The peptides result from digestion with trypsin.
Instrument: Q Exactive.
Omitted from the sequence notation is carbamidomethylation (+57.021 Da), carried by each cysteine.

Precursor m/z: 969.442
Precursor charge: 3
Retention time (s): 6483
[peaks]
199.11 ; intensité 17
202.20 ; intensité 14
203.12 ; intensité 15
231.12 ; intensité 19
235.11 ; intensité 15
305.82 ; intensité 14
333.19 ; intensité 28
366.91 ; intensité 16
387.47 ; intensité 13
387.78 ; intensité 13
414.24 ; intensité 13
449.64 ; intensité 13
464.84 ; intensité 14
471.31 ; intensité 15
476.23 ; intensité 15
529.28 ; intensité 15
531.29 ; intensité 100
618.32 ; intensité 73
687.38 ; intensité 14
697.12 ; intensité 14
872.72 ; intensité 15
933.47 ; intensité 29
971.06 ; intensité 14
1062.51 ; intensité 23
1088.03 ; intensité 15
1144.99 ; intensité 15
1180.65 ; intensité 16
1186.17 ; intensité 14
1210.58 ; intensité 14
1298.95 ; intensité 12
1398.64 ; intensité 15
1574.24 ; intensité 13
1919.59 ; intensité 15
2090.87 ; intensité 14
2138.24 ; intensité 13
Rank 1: MVINALNSGADMYMADFEDSLSPTWK, very likely
Monoisotopic mass: 2905.2973 Da; Matched intensity: 46%; Bond coverage: 7 of 25; Measured neutral mass: 2905.304 Da; Stretches of unproven order: M1-V2, I3-A5, L6-F17, D19-L21, P23-T24, W25-K26
Annotation: y2 at 333.19, y4 at 531.29, y5 at 618.32, y8 at 933.47, y9 at 1062.51, b2 at 231.12, b5 at 529.28, a2 at 203.12, internal PT at 199.11